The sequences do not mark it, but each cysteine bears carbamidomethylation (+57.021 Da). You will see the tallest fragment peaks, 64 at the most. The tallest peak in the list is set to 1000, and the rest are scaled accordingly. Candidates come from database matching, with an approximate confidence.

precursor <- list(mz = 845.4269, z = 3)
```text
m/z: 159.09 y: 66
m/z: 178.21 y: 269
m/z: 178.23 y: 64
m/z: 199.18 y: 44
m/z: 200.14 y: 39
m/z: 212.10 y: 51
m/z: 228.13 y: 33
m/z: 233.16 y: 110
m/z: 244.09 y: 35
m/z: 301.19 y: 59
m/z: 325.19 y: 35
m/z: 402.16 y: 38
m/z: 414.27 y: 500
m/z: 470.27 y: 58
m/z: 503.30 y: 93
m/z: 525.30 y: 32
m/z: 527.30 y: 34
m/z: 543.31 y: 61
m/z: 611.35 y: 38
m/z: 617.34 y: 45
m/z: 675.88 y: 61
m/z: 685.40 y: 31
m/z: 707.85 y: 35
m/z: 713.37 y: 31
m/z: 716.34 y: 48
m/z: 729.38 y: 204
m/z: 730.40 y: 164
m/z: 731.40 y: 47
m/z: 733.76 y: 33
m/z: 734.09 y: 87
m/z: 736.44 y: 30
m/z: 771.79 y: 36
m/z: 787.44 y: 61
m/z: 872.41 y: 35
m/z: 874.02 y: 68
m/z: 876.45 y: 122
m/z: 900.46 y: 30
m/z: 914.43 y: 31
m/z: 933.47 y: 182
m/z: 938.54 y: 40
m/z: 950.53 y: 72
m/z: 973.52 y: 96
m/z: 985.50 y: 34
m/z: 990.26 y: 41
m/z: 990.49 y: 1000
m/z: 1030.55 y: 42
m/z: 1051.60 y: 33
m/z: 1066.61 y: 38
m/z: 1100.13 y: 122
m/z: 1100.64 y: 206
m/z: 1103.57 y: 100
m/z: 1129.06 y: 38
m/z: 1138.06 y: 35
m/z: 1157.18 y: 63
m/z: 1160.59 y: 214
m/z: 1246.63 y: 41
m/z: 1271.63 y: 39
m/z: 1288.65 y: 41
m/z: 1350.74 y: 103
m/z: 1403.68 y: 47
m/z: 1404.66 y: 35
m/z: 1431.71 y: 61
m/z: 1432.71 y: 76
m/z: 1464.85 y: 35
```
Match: FLK[GG]NIGWGTDQGIGGFGEEPGIK (confidence 0.99)
Modified residues: a diglycine remnant of ubiquitin on K3 | Error: -0.5 ppm | From protein: Immediate early response 3-interacting protein 1 (IER3IP1, Q9Y5U9) | Position in protein: 27-49 | Species: Homo sapiens
What each peak is: 990.49 is y10 | 414.27 is y4 | 1160.59 is y12 | 729.38 is y7 | 933.47 is y9 | 876.45 is y8 | 233.16 is a2 | 1103.57 is y11 | 973.52 is b7 | 503.30 is b3 | 1432.71 is b12 isotope | 159.09 is imm W | 787.44 is b6 | 1431.71 is b12 | 543.31 is y5 | 470.27 is int. LK[GG]N | 1403.68 is y14 | 617.34 is b4 | 1030.55 is b8 | 1246.63 is b10 | 1288.65 is y13 | 200.14 is int. NI-CO | 1271.63 is y13-NH3 | 402.16 is int. GTDQ | 1138.06 is b21 2+ | 707.85 is b12-NH3 2+ | 228.13 is int. NI | 525.30 is y5-H2O

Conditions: Sample source (organism): Homo sapiens. Sample conditions: strain: HEK293T; material: cells; genotype: mysterin ATPase mutant (K2426A/K2775A) overexpression; extract: K-ε-GG ubiquitin remnant peptide enrichment. Digestion was done with trypsin. Peptides were fragmented with HCD and the spectra were recorded on Orbitrap Fusion Lumos.